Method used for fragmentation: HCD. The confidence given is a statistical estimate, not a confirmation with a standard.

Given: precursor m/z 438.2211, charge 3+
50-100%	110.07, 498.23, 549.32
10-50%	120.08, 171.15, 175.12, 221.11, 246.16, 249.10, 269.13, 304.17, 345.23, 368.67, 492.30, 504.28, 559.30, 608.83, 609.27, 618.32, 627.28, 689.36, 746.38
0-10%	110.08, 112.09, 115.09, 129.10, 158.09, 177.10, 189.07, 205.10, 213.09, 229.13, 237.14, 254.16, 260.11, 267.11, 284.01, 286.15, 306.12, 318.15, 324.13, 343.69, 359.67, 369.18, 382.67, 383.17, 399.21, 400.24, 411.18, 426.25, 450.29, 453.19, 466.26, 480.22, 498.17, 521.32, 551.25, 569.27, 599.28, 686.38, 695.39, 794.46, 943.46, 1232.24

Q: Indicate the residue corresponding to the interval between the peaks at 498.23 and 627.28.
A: Spacing 129.05 -> glutamate (E), residue mass 129.04.

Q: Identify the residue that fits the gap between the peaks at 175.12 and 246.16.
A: They sit 71.04 apart, and that matches alanine (A) (residue mass 71.04).

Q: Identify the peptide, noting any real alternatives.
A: ERPDEHGFVAR
Confidence in the match: secure

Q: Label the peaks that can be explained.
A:
110.07,imm H
112.09,imm R-NH3
120.08,imm F
158.09,y1-NH3
175.12,y1
177.10,int(GF-CO)
205.10,int(GF)
213.09,int(PD)
229.13,y2-NH3
246.16,y2
249.10,int(EH-H2O)
254.16,int(RP)
267.11,int(EH)
269.13,b2-NH3
286.15,b2
304.17,int(GFV)
306.12,int(EHG-H2O)
324.13,int(EHG)
343.69,y6^2
345.23,y3
382.67,b6^2
399.21,y7-H2O^2
411.18,b7^2
480.22,b4-H2O
492.30,y4
498.23,b4
549.32,y5
599.28,a5
609.27,b5-H2O
627.28,b5
686.38,y6

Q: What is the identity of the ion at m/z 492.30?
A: The identity of the m/z 492.30 peak is y4: the last 4 residues (FVAR), charge 1+.

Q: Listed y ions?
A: y1, y2, y3, y4, y5 and y6.